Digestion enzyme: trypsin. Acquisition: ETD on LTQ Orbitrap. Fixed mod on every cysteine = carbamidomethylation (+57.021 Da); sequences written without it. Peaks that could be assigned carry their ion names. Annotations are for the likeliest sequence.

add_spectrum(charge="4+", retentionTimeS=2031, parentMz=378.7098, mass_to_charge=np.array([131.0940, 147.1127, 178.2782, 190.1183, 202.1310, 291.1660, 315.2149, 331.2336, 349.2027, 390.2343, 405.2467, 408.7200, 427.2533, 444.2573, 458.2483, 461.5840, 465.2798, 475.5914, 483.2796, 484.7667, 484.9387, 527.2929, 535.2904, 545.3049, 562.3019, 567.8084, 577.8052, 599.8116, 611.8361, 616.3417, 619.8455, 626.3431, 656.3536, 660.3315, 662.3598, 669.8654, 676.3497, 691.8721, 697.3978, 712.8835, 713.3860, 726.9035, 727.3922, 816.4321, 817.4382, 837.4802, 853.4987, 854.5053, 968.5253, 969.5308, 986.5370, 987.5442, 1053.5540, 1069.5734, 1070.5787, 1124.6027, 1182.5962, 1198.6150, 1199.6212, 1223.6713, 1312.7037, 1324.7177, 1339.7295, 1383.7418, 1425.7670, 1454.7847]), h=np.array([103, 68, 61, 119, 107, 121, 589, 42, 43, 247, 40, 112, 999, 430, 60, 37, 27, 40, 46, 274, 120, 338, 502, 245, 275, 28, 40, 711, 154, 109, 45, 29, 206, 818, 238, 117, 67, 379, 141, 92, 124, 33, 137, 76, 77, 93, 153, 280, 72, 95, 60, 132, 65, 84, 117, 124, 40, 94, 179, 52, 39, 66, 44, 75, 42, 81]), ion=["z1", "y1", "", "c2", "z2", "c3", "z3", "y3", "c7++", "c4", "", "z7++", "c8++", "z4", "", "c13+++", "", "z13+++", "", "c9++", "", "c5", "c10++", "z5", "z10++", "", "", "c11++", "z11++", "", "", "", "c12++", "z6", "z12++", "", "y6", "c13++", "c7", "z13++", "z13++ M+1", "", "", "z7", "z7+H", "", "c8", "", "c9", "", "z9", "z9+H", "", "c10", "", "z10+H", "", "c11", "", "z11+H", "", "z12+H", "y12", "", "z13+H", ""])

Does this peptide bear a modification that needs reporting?
No modifications to list.

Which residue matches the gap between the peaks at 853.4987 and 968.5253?
The gap comes to 115.0266. The residue that fits is aspartate (D), residue mass 115.0269.

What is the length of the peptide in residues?
Residues: 14.

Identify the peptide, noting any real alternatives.
1) ATTVHAVRDTELAK (very strong, 99%)

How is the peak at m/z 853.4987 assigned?
That peak, m/z 853.4987, is c8: the first 8 residues (ATTVHAVR), charge 1+.

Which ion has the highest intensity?
You are looking at c8++ at m/z 427.2533, which corresponds to the first 8 residues (ATTVHAVR), charge 2+.

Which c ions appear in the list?
c2, c3, c4, c5, c7, c8, c9, c10, c11, c12 and c13.